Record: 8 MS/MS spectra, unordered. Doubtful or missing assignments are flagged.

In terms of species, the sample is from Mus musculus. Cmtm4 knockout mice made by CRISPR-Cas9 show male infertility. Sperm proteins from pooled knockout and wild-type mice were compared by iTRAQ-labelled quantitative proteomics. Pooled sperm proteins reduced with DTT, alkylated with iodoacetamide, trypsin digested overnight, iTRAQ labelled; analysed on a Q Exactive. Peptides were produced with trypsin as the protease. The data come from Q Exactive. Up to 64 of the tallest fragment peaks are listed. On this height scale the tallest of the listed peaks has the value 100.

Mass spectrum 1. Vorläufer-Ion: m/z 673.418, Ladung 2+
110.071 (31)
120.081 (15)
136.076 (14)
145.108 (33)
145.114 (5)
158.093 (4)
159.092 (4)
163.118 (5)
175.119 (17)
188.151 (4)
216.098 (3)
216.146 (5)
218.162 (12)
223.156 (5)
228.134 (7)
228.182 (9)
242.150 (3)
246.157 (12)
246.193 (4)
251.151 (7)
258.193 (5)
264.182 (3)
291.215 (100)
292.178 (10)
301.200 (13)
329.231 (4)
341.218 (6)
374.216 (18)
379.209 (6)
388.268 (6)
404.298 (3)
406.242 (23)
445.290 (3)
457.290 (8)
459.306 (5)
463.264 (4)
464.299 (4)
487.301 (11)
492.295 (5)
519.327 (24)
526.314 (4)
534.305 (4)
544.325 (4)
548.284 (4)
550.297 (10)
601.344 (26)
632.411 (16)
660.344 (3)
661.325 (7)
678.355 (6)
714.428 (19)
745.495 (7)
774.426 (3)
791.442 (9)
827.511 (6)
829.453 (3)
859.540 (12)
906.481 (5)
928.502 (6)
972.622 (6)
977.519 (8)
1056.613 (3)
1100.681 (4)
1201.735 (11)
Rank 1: (+144.10)-TQLNLLLDK(+144.10) (very strong, 99%)
Marked peaks:
110.071 (31) <none>
120.081 (15) <none>
136.076 (14) <none>
145.108 (33) <whole tag>
145.114 (5) <none>
158.093 (4) <none>
159.092 (4) <none>
163.118 (5) <none>
175.119 (17) <none>
188.151 (4) <none>
216.098 (3) <none>
216.146 (5) <none>
218.162 (12) <a1>
223.156 (5) <none>
228.134 (7) <internal LN>
228.182 (9) <none>
242.150 (3) <internal QL>
246.157 (12) <b1>
246.193 (4) <none>
251.151 (7) <none>
258.193 (5) <none>
264.182 (3) <none>
291.215 (100) <y1>
292.178 (10) <none>
301.200 (13) <none>
329.231 (4) <none>
341.218 (6) <internal LNL>
374.216 (18) <b2>
379.209 (6) <none>
388.268 (6) <none>
404.298 (3) <none>
406.242 (23) <y2>
445.290 (3) <none>
457.290 (8) <none>
459.306 (5) <a3>
463.264 (4) <none>
464.299 (4) <none>
487.301 (11) <b3>
492.295 (5) <none>
519.327 (24) <y3>
526.314 (4) <none>
534.305 (4) <none>
544.325 (4) <none>
548.284 (4) <none>
550.297 (10) <none>
601.344 (26) <b4>
632.411 (16) <y4>
660.344 (3) <none>
661.325 (7) <none>
678.355 (6) <none>
714.428 (19) <b5>
745.495 (7) <y5>
774.426 (3) <none>
791.442 (9) <none>
827.511 (6) <b6>
829.453 (3) <none>
859.540 (12) <y6>
906.481 (5) <none>
928.502 (6) <none>
972.622 (6) <y7>
977.519 (8) <none>
1056.613 (3) <none>
1100.681 (4) <y8>
1201.735 (11) <none>

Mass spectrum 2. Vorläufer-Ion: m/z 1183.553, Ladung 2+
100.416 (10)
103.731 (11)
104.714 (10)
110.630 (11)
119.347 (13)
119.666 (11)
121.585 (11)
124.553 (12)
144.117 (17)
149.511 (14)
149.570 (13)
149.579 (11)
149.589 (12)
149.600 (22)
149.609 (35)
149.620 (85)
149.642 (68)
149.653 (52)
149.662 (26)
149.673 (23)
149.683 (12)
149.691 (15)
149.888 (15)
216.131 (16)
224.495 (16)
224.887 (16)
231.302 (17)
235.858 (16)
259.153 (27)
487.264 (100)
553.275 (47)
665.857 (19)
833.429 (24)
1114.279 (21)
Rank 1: (+144.10)-NLDFQALEETTEYDGGYTR (weak, 60%)
Marked peaks:
100.416 (10) <none>
103.731 (11) <none>
104.714 (10) <none>
110.630 (11) <none>
119.347 (13) <none>
119.666 (11) <none>
121.585 (11) <none>
124.553 (12) <none>
144.117 (17) <none>
149.511 (14) <none>
149.570 (13) <none>
149.579 (11) <none>
149.589 (12) <none>
149.600 (22) <none>
149.609 (35) <none>
149.620 (85) <none>
149.642 (68) <none>
149.653 (52) <none>
149.662 (26) <none>
149.673 (23) <none>
149.683 (12) <none>
149.691 (15) <none>
149.888 (15) <none>
216.131 (16) <none>
224.495 (16) <none>
224.887 (16) <none>
231.302 (17) <none>
235.858 (16) <none>
259.153 (27) <b1>
487.264 (100) <b3>
553.275 (47) <y5>
665.857 (19) <none>
833.429 (24) <b6>
1114.279 (21) <none>

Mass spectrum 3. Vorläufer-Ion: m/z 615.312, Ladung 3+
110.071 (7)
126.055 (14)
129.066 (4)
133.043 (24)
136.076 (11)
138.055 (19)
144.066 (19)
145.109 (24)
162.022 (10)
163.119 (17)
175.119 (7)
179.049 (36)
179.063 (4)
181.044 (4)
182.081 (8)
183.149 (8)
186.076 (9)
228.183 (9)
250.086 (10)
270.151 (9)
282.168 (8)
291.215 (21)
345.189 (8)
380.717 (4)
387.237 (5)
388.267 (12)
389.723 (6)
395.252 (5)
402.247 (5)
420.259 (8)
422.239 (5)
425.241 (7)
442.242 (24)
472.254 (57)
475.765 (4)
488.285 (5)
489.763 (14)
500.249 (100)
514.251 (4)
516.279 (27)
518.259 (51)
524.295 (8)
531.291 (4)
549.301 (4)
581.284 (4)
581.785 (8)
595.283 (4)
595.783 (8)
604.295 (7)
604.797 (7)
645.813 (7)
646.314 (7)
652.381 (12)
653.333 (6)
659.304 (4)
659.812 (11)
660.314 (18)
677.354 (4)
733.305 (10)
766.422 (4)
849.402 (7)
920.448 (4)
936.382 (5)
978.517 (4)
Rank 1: (+144.10)-AEPPLNASAGDQEEK(+144.10) (strong, 90%)
Marked peaks:
110.071 (7) <none>
126.055 (14) <none>
129.066 (4) <none>
133.043 (24) <none>
136.076 (11) <none>
138.055 (19) <none>
144.066 (19) <none>
145.109 (24) <whole tag>
162.022 (10) <none>
163.119 (17) <none>
175.119 (7) <none>
179.049 (36) <none>
179.063 (4) <none>
181.044 (4) <none>
182.081 (8) <none>
183.149 (8) <none>
186.076 (9) <none>
228.183 (9) <none>
250.086 (10) <none>
270.151 (9) <none>
282.168 (8) <none>
291.215 (21) <y1>
345.189 (8) <b2>
380.717 (4) <none>
387.237 (5) <none>
388.267 (12) <none>
389.723 (6) <none>
395.252 (5) <none>
402.247 (5) <y2-H2O>
420.259 (8) <y2>
422.239 (5) <none>
425.241 (7) <none>
442.242 (24) <b3>
472.254 (57) <none>
475.765 (4) <none>
488.285 (5) <none>
489.763 (14) <none>
500.249 (100) <none>
514.251 (4) <none>
516.279 (27) <none>
518.259 (51) <none>
524.295 (8) <none>
531.291 (4) <y3-H2O>
549.301 (4) <y3>
581.284 (4) <none>
581.785 (8) <none>
595.283 (4) <none>
595.783 (8) <none>
604.295 (7) <none>
604.797 (7) <none>
645.813 (7) <none>
646.314 (7) <none>
652.381 (12) <b5>
653.333 (6) <y11++>
659.304 (4) <none>
659.812 (11) <none>
660.314 (18) <none>
677.354 (4) <y4>
733.305 (10) <none>
766.422 (4) <b6>
849.402 (7) <y6>
920.448 (4) <y7>
936.382 (5) <none>
978.517 (4) <b9-NH3>

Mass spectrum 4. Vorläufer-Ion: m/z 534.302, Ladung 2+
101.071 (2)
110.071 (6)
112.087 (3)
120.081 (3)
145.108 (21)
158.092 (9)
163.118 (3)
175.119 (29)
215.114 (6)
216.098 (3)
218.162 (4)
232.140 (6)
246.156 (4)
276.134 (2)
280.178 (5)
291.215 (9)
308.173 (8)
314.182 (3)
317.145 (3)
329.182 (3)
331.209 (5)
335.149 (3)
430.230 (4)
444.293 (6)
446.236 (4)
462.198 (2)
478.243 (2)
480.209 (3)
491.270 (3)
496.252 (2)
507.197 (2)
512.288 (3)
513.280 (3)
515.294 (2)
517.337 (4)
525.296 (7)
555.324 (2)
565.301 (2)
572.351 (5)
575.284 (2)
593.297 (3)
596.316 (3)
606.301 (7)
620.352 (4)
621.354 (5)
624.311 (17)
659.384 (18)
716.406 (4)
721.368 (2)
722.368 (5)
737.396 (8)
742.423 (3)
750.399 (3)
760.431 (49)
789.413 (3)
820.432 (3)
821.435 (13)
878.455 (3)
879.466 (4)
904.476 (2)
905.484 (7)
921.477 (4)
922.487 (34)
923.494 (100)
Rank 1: (+144.10)-YTSQIVGR (very strong, 99%)
Marked peaks:
101.071 (2) <imm Q>
110.071 (6) <none>
112.087 (3) <imm R-NH3>
120.081 (3) <none>
145.108 (21) <whole tag>
158.092 (9) <y1-NH3>
163.118 (3) <none>
175.119 (29) <y1>
215.114 (6) <y2-NH3>
216.098 (3) <none>
218.162 (4) <none>
232.140 (6) <y2>
246.156 (4) <none>
276.134 (2) <none>
280.178 (5) <a1>
291.215 (9) <none>
308.173 (8) <b1>
314.182 (3) <y3-NH3>
317.145 (3) <internal TSQ>
329.182 (3) <internal SQI>
331.209 (5) <y3>
335.149 (3) <none>
430.230 (4) <internal TSQI>
444.293 (6) <y4>
446.236 (4) <none>
462.198 (2) <none>
478.243 (2) <b3-H2O>
480.209 (3) <none>
491.270 (3) <none>
496.252 (2) <b3>
507.197 (2) <none>
512.288 (3) <none>
513.280 (3) <none>
515.294 (2) <none>
517.337 (4) <none>
525.296 (7) <parent-H2O++>
555.324 (2) <y5-NH3>
565.301 (2) <none>
572.351 (5) <y5>
575.284 (2) <none>
593.297 (3) <none>
596.316 (3) <a4>
606.301 (7) <b4-H2O>
620.352 (4) <none>
621.354 (5) <none>
624.311 (17) <b4>
659.384 (18) <y6>
716.406 (4) <none>
721.368 (2) <none>
722.368 (5) <none>
737.396 (8) <b5>
742.423 (3) <y7-H2O>
750.399 (3) <none>
760.431 (49) <y7>
789.413 (3) <none>
820.432 (3) <none>
821.435 (13) <none>
878.455 (3) <none>
879.466 (4) <none>
904.476 (2) <none>
905.484 (7) <none>
921.477 (4) <none>
922.487 (34) <none>
923.494 (100) <none>

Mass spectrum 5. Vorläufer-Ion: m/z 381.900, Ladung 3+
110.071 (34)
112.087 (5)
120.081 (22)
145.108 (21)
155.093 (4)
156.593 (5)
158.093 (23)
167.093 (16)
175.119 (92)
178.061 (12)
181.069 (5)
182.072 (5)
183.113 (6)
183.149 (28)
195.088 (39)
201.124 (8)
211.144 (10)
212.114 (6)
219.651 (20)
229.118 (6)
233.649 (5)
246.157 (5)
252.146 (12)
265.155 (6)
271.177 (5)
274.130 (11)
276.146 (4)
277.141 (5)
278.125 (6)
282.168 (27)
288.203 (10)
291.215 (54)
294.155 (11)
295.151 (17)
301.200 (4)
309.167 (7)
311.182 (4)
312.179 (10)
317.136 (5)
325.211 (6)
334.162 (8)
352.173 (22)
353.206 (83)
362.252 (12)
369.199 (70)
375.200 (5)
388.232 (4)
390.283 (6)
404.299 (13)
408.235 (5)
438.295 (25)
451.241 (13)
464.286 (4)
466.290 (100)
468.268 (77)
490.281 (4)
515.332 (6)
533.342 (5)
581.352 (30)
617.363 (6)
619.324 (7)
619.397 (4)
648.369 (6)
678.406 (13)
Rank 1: (+144.10)-HALPLVGHR (very strong, 99%)
Marked peaks:
110.071 (34) <imm H>
112.087 (5) <imm R-NH3>
120.081 (22) <none>
145.108 (21) <whole tag>
155.093 (4) <none>
156.593 (5) <y2++>
158.093 (23) <y1-NH3>
167.093 (16) <internal GH-CO>
175.119 (92) <y1>
178.061 (12) <none>
181.069 (5) <none>
182.072 (5) <none>
183.113 (6) <none>
183.149 (28) <internal LP-CO>
195.088 (39) <internal GH>
201.124 (8) <none>
211.144 (10) <internal LP>
212.114 (6) <none>
219.651 (20) <none>
229.118 (6) <none>
233.649 (5) <b3++>
246.157 (5) <none>
252.146 (12) <none>
265.155 (6) <none>
271.177 (5) <none>
274.130 (11) <none>
276.146 (4) <none>
277.141 (5) <none>
278.125 (6) <none>
282.168 (27) <b1>
288.203 (10) <none>
291.215 (54) <none>
294.155 (11) <internal VGH>
295.151 (17) <y2-NH3>
301.200 (4) <none>
309.167 (7) <none>
311.182 (4) <none>
312.179 (10) <y2>
317.136 (5) <none>
325.211 (6) <a2>
334.162 (8) <none>
352.173 (22) <y3-NH3>
353.206 (83) <b2>
362.252 (12) <none>
369.199 (70) <y3>
375.200 (5) <none>
388.232 (4) <none>
390.283 (6) <none>
404.299 (13) <none>
408.235 (5) <none>
438.295 (25) <a3>
451.241 (13) <y4-NH3>
464.286 (4) <none>
466.290 (100) <b3>
468.268 (77) <y4>
490.281 (4) <none>
515.332 (6) <none>
533.342 (5) <none>
581.352 (30) <y5>
617.363 (6) <none>
619.324 (7) <none>
619.397 (4) <none>
648.369 (6) <none>
678.406 (13) <y6>

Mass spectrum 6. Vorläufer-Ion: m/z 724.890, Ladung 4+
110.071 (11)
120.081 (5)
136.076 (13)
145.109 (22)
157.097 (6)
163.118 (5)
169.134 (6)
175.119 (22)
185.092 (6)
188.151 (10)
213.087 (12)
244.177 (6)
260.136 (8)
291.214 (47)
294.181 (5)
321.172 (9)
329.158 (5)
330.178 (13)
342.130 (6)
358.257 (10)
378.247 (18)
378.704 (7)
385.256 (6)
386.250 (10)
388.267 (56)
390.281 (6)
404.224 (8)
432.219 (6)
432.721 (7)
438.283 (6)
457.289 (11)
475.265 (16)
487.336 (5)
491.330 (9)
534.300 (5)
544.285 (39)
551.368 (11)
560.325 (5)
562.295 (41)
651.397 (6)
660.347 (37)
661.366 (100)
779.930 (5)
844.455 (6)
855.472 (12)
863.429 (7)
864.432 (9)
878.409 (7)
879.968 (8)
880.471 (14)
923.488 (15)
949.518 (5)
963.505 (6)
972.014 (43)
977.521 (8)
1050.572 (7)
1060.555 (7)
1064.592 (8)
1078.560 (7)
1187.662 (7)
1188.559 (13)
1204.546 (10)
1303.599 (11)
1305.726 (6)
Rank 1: (+144.10)-TSAASPPVVPSAEQSRPIVEEELSK(+144.10) (very strong, 99%)
Marked peaks:
110.071 (11) <none>
120.081 (5) <none>
136.076 (13) <none>
145.109 (22) <whole tag>
157.097 (6) <none>
163.118 (5) <none>
169.134 (6) <none>
175.119 (22) <none>
185.092 (6) <none>
188.151 (10) <none>
213.087 (12) <none>
244.177 (6) <none>
260.136 (8) <none>
291.214 (47) <y1>
294.181 (5) <internal PPV>
321.172 (9) <none>
329.158 (5) <none>
330.178 (13) <none>
342.130 (6) <none>
358.257 (10) <none>
378.247 (18) <y2>
378.704 (7) <none>
385.256 (6) <none>
386.250 (10) <none>
388.267 (56) <none>
390.281 (6) <none>
404.224 (8) <b3>
432.219 (6) <none>
432.721 (7) <none>
438.283 (6) <none>
457.289 (11) <none>
475.265 (16) <b4>
487.336 (5) <none>
491.330 (9) <y3>
534.300 (5) <a5>
544.285 (39) <b5-H2O>
551.368 (11) <none>
560.325 (5) <none>
562.295 (41) <b5>
651.397 (6) <none>
660.347 (37) <none>
661.366 (100) <none>
779.930 (5) <y12++>
844.455 (6) <y13++>
855.472 (12) <b8>
863.429 (7) <none>
864.432 (9) <none>
878.409 (7) <none>
879.968 (8) <y14++>
880.471 (14) <y14++ iso1>
923.488 (15) <y15++>
949.518 (5) <none>
963.505 (6) <y16-NH3++>
972.014 (43) <y16++>
977.521 (8) <y7>
1050.572 (7) <none>
1060.555 (7) <none>
1064.592 (8) <none>
1078.560 (7) <none>
1187.662 (7) <y9>
1188.559 (13) <none>
1204.546 (10) <none>
1303.599 (11) <none>
1305.726 (6) <none>

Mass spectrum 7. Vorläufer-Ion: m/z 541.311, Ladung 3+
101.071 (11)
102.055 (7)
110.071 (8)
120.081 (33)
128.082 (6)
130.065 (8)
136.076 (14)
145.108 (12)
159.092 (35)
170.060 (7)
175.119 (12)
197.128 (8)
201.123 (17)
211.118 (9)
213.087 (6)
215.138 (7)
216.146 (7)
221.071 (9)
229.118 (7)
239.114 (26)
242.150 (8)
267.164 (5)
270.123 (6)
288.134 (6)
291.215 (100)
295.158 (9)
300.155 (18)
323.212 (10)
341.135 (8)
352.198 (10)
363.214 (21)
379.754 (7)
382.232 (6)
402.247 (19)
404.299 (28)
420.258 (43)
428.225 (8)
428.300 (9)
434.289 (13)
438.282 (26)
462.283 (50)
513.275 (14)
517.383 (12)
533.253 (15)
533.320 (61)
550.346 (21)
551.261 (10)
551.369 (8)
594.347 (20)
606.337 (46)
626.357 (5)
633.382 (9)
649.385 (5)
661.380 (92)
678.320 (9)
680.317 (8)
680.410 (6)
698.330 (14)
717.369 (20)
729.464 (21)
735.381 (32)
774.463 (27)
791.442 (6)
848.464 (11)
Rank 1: (+144.10)-AFVAQLLEWEK(+144.10) (very strong, 99%)
Marked peaks:
101.071 (11) <imm Q>
102.055 (7) <imm E>
110.071 (8) <none>
120.081 (33) <imm F>
128.082 (6) <none>
130.065 (8) <none>
136.076 (14) <none>
145.108 (12) <whole tag>
159.092 (35) <imm W>
170.060 (7) <none>
175.119 (12) <none>
197.128 (8) <none>
201.123 (17) <none>
211.118 (9) <none>
213.087 (6) <none>
215.138 (7) <none>
216.146 (7) <b1>
221.071 (9) <none>
229.118 (7) <none>
239.114 (26) <none>
242.150 (8) <internal QL>
267.164 (5) <none>
270.123 (6) <none>
288.134 (6) <none>
291.215 (100) <y1>
295.158 (9) <y3-NH3++>
300.155 (18) <none>
323.212 (10) <none>
341.135 (8) <none>
352.198 (10) <none>
363.214 (21) <b2>
379.754 (7) <none>
382.232 (6) <none>
402.247 (19) <y2-H2O>
404.299 (28) <none>
420.258 (43) <y2>
428.225 (8) <none>
428.300 (9) <none>
434.289 (13) <a3>
438.282 (26) <none>
462.283 (50) <b3>
513.275 (14) <none>
517.383 (12) <none>
533.253 (15) <none>
533.320 (61) <b4>
550.346 (21) <none>
551.261 (10) <none>
551.369 (8) <none>
594.347 (20) <none>
606.337 (46) <y3>
626.357 (5) <none>
633.382 (9) <a5>
649.385 (5) <none>
661.380 (92) <b5>
678.320 (9) <none>
680.317 (8) <none>
680.410 (6) <none>
698.330 (14) <none>
717.369 (20) <y4-H2O>
729.464 (21) <none>
735.381 (32) <y4>
774.463 (27) <b6>
791.442 (6) <none>
848.464 (11) <y5>

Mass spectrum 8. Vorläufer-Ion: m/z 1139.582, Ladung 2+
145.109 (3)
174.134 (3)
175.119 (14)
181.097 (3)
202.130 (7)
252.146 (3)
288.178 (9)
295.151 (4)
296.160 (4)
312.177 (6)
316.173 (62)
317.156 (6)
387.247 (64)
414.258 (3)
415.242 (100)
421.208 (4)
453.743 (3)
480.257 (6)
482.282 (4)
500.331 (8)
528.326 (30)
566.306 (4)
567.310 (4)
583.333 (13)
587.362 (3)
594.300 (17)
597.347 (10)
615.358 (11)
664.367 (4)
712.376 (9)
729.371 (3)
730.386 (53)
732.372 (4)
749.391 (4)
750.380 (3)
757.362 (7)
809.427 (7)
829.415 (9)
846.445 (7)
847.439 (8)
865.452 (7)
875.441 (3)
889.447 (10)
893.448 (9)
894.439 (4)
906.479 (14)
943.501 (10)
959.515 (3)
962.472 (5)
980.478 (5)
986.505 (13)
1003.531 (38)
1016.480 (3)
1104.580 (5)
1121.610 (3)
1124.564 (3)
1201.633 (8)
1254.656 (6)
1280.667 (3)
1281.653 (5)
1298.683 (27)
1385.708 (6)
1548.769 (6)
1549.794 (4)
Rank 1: (+144.10)-GNVLSDYSPPTPPPETGLHR (very strong, 99%)
Marked peaks:
145.109 (3) <whole tag>
174.134 (3) <a1>
175.119 (14) <y1>
181.097 (3) <none>
202.130 (7) <b1>
252.146 (3) <none>
288.178 (9) <a2>
295.151 (4) <y2-NH3>
296.160 (4) <internal PPT>
312.177 (6) <y2>
316.173 (62) <b2>
317.156 (6) <none>
387.247 (64) <a3>
414.258 (3) <none>
415.242 (100) <b3>
421.208 (4) <internal PPPE>
453.743 (3) <none>
480.257 (6) <none>
482.282 (4) <y4>
500.331 (8) <a4>
528.326 (30) <b4>
566.306 (4) <y5-NH3>
567.310 (4) <none>
583.333 (13) <y5>
587.362 (3) <a5>
594.300 (17) <none>
597.347 (10) <b5-H2O>
615.358 (11) <b5>
664.367 (4) <none>
712.376 (9) <y6>
729.371 (3) <none>
730.386 (53) <b6>
732.372 (4) <none>
749.391 (4) <none>
750.380 (3) <none>
757.362 (7) <none>
809.427 (7) <y7>
829.415 (9) <none>
846.445 (7) <none>
847.439 (8) <none>
865.452 (7) <a7>
875.441 (3) <b7-H2O>
889.447 (10) <y8-NH3>
893.448 (9) <b7>
894.439 (4) <none>
906.479 (14) <y8>
943.501 (10) <none>
959.515 (3) <none>
962.472 (5) <b8-H2O>
980.478 (5) <b8>
986.505 (13) <y9-NH3>
1003.531 (38) <y9>
1016.480 (3) <none>
1104.580 (5) <y10>
1121.610 (3) <none>
1124.564 (3) <none>
1201.633 (8) <y11>
1254.656 (6) <none>
1280.667 (3) <y12-H2O>
1281.653 (5) <y12-NH3>
1298.683 (27) <y12>
1385.708 (6) <y13>
1548.769 (6) <y14>
1549.794 (4) <none>